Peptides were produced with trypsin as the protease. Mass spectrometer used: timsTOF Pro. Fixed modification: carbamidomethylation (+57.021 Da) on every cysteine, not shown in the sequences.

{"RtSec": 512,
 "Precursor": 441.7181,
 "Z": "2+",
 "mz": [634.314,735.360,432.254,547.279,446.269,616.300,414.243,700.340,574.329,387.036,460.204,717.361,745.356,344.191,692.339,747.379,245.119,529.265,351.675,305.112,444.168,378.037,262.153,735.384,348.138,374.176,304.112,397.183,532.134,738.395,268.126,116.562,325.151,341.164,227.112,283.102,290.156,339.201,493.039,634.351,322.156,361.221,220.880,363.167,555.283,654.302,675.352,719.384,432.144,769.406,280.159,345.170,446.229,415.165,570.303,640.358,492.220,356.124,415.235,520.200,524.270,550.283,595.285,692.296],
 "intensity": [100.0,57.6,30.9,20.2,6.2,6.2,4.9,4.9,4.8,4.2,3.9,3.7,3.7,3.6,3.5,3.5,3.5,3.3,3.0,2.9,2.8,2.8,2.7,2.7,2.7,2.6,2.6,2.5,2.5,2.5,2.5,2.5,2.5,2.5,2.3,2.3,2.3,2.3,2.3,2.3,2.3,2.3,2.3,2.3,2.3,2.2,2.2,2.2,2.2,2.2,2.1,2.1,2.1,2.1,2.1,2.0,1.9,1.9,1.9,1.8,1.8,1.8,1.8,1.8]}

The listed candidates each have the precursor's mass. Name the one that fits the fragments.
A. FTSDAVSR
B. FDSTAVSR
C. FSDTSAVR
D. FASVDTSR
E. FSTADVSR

A

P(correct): 99%
Fragment matches: 262.15 (y2) | 361.22 (y3) | 432.25 (y4) | 547.28 (y5) | 634.31 (y6) | 735.36 (y7) | 344.19 (y3-NH3) | 414.24 (y4-H2O) | 415.24 (y4-NH3) | 529.27 (y5-H2O) | 616.30 (y6-H2O) | 717.36 (y7-H2O) | 304.11 (internal TSD)